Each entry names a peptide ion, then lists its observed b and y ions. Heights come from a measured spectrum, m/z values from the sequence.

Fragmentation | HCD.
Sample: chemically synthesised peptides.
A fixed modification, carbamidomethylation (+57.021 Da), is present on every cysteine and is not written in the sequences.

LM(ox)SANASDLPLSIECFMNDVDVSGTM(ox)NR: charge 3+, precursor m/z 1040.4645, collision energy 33
175.119	285	y1
261.127	123	b2
289.162	155	y2
348.159	92	b3
419.196	83	b4
436.197	108	y3
533.239	105	b5
537.245	85	y4
594.266	476	y5
604.276	189	b6
681.298	999	y6
691.308	48	b7
780.367	421	y7
806.335	297	b8
895.394	756	y8
919.419	591	b9
994.462	349	y9
1016.472	52	b10
1109.489	330	y10
1129.556	117	b11
1216.588	108	b12
1223.532	479	y11
1329.672	48	b13
1354.573	243	y12
1501.641	63	y13

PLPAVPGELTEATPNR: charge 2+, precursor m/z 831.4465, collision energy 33
175.119	162	y1
211.144	97	b2
308.197	23	b3
379.234	138	b4
386.215	23	y3
478.302	50	b5
487.262	16	y4
558.299	29	y5
592.799	124	y11²⁺
642.333	43	y12²⁺
687.342	32	y6
788.390	40	y7
901.474	70	y8
1030.516	28	y9
1087.538	93	y10
1184.591	999	y11
1283.659	56	y12
1354.696	34	y13
1451.749	152	y14

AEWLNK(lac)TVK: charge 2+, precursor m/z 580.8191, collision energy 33
147.113	341	y1
201.087	339	b2
246.181	81	y2
331.198	22	y5²⁺
347.229	189	y3
387.166	178	b3
387.740	22	y6²⁺
480.779	46	y7²⁺
500.250	14	b4
547.345	241	y4
661.388	999	y5
774.472	986	y6
960.551	653	y7
1089.594	19	y8